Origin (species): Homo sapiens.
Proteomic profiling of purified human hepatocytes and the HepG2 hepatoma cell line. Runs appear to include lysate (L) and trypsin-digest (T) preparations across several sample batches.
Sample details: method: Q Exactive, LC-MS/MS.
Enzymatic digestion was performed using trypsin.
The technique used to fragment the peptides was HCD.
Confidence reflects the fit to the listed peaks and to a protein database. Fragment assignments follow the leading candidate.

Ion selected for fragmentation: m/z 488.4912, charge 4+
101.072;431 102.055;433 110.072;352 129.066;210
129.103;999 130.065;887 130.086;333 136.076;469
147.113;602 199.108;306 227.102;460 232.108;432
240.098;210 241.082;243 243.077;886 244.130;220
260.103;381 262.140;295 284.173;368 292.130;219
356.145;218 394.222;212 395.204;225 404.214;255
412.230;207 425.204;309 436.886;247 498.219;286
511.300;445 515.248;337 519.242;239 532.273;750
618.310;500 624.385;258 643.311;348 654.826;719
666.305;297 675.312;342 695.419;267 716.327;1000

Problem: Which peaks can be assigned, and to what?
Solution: 147.113: y1 +K, 284.173: y2 +H, 412.230: y3 +Q, 511.300: y4 +V, 624.385: y5 +L, 695.419: y6 +A, 654.826: y11++, 436.886: y11+++, 515.248: b4, 643.311: b5 +Q, 129.103: y1-H2O, 130.086: y1-NH3, 394.222: y3-H2O, 395.204: y3-NH3, 498.219: b4-NH3, 356.145: int. PEE, 101.072: imm(Q), 102.055: imm(E), 110.072: imm(H)

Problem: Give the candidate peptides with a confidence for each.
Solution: KEEQQPEEEEALVQHK (almost certain, 99%)

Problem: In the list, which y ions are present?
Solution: y1, y2, y3, y4, y5, y6 and y11.

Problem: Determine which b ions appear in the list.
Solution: b4 and b5.